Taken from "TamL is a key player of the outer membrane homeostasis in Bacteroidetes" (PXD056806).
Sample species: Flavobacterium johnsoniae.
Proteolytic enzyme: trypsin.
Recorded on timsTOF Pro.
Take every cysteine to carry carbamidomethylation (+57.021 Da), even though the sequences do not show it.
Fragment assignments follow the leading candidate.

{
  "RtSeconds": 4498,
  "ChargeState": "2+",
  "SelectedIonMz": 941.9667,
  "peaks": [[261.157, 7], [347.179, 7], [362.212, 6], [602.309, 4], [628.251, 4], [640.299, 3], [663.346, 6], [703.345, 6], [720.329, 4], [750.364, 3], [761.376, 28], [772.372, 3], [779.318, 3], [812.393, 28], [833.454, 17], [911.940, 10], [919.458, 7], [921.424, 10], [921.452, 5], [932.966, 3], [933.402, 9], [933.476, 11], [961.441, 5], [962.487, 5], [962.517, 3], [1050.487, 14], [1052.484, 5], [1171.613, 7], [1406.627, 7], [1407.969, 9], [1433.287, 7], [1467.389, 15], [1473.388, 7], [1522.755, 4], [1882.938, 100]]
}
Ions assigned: 261.16 = b2, 362.21 = b3, 663.35 = y5, 703.35 = b6-NH3, 750.36 = y6, 761.38 = y13++, 833.45 = b7, 921.45 = y8, 932.97 = p-H2O++, 962.49 = b8, 1050.49 = y9, 1882.94 = p
First choice: FITPFNIEGNSEYVPR
Posterior probability: 90%
Modified residues: none; Precursor mass error: -3.9 ppm; Share of listed intensity explained: 53%; Backbone bonds with an ion: 6 of 15; Precursor neutral mass: 1881.919 Da